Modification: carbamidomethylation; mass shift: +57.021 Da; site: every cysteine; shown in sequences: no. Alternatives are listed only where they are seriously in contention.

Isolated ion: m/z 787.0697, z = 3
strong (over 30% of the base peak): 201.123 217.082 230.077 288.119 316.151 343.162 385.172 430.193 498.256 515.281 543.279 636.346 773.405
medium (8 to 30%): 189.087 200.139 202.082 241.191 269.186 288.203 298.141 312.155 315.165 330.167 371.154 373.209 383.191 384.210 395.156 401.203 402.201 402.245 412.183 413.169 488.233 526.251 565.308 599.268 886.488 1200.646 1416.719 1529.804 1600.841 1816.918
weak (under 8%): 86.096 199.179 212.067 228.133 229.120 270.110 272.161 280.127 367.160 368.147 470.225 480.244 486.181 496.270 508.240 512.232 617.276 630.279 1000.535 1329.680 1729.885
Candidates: {"SLDNISQ(deam)ALSELSNLHAYNLR": "moderate, 75%", "SLDNISQALSELSNLHAYNLR selected as M+1": "very low, 20%"}
Labelled peaks (best match): imm(L/I) = 86.096, internal SQ(deam)-CO = 189.087, internal NI-CO = 200.139, b2+ = 201.123, internal SN = 202.082, internal SQ(deam) = 217.082, internal NI = 228.133, internal LD = 229.120, internal DN = 230.077, internal SQ(deam)A-H2O = 270.110, internal ALS = 272.161, internal SQ(deam)A = 288.119, y2+ = 288.203, b3-H2O+ = 298.141, internal ISQ(deam)-H2O = 312.155, internal NIS = 315.165, b3+ = 316.151, internal ISQ(deam) = 330.167, internal LDN = 343.162, internal ISQ(deam)A = 401.203, a4+ = 402.201, y3+ = 402.245, b4-H2O+ = 412.183, b4-NH3+ = 413.169, b4+ = 430.193, a5+ = 515.281, b5-NH3+ = 526.251, b5+ = 543.279, y4+ = 565.308, y5+ = 636.346, y6+ = 773.405, y7+ = 886.488, y8+ = 1000.535, y10+ = 1200.646, y11+ = 1329.680, y12+ = 1416.719, y13+ = 1529.804, y14+ = 1600.841, y15+ = 1729.885, y16+ = 1816.918

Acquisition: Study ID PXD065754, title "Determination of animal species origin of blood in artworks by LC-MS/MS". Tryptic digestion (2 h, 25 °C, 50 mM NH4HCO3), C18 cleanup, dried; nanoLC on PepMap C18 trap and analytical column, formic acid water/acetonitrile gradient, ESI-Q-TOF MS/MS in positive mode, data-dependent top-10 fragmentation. Recorded for this sample: extract: tryptic peptide digest. Digestion enzyme: trypsin. What were the spectra measured on? timsTOF HT.